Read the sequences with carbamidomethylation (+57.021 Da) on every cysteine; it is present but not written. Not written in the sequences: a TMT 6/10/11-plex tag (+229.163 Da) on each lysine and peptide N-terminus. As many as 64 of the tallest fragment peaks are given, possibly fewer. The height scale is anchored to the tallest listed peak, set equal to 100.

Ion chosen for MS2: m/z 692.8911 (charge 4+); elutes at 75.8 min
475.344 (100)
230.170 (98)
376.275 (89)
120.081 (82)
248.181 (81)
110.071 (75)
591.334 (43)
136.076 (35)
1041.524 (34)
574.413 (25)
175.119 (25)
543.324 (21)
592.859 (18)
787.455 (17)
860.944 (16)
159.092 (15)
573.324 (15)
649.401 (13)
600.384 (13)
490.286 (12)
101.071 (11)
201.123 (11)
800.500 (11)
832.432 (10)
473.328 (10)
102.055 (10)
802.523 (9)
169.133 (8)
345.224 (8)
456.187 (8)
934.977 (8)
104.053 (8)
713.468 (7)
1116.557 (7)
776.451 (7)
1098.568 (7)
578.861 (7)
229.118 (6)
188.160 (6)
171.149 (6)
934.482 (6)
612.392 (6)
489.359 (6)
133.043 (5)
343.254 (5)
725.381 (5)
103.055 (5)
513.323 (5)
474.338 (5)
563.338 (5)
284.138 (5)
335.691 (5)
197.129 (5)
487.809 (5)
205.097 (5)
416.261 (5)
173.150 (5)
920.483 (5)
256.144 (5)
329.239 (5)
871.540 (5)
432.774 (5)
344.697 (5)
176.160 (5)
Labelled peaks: 376.275 [y1 +K], 475.344 [y2 +V], 574.413 [y3 +V], 802.523 [y5 +DL], 490.286 [b2 +PY], 591.334 [b3 +T], 787.455 [b5 +PV], 832.432 [b11^2], 860.944 [b12^2 +G], 934.482 [b13^2 +F], 1041.524 [b15^2 +VD], 573.324 [b3-H2O], 563.338 [a3], 169.133 [int PV-CO], 197.129 [int PV], 201.123 [int DL-CO], 205.097 [int GF], 229.118 [int DL], 120.081 [imm. F], 136.076 [imm. Y], 230.170 [whole tag], 934.977 [b13^2 iso1]
Sequence: PYTPVSSDDDKGFVDLVVK (0.99)
Mods: only the fixed ones
Chemical formula: C118[13C]12H205N24[15N]3O38
Monoisotopic mass: 2767.5252 Da
Intensity explained: 57%
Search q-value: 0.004
Protein match: Synaptotagmin X (SYT10, A0A669FBG6)
Protein's organism: Oreochromis niloticus
Order taken from the database: P1-Y2, P4-V5, S6-K11

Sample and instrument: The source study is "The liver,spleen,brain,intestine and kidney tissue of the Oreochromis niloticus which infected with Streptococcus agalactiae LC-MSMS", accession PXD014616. Sample: Oreochromis niloticus niloticus. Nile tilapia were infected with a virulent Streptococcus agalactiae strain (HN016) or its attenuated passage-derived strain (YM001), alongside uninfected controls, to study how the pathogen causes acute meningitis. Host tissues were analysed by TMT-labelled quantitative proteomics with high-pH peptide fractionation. Tissue lysis in urea/SDS, reduction, alkylation, trypsin digestion, TMT labelling, pooling, high-pH reversed-phase fractionation, then nanoLC C18 with Q Exactive MS/MS (m/z 350-1300). Sample conditions: fraction: 10. For digestion, trypsin was used. Fragmentation was carried out by HCD, with Q Exactive as the instrument.